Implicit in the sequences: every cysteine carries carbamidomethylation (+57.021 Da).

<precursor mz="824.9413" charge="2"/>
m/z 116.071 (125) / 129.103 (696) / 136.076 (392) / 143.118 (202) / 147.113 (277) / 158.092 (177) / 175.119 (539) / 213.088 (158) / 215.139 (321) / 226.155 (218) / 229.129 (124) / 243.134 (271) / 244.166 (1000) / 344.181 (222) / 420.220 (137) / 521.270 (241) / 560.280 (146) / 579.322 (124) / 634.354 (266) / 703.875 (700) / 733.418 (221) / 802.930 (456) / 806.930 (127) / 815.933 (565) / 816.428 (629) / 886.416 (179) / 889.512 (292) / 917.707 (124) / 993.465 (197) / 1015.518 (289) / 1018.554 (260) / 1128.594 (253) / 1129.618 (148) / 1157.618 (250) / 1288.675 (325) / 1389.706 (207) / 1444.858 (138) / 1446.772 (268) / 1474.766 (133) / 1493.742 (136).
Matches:
- IETMREK[+27.9949]VLTSSAR [0.90]
Elemental formula: C68H121N21O24S | Precursor mass error: +4.0 ppm | Backbone bonds with an ion: 9 of 13 | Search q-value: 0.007 | From protein: Albumin (ALB, A0A140T897) | Taxon: Bos taurus
Fragment assignments:
  158.092 y1-17
  175.119 y1
  215.139 a2
  229.129 y2-17
  243.134 b2
  344.181 b3
  420.220 y4
  521.270 y5
  579.322 y10-17^2+
  634.354 y6
  703.875 y12^2+
  733.418 y7
  815.933 p-18^2+
  816.428 p-17^2+
  889.512 y8
  1015.518 b8
  1018.554 y9
  1128.594 b9
  1157.618 y10-17
  1288.675 y11-17
  1389.706 y12-17
  1446.772 a13
  1474.766 b13

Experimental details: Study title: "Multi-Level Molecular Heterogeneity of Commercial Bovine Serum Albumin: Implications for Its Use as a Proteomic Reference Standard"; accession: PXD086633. The biological source of the sample is Bos taurus. Sample details: material: commercial serum albumin preparation; commercial source: Sigma-Aldrich; extract: reduced, carbamidomethylated, trypsin digest. The sample was digested using trypsin. Which instrument and fragmentation? Q Exactive and HCD.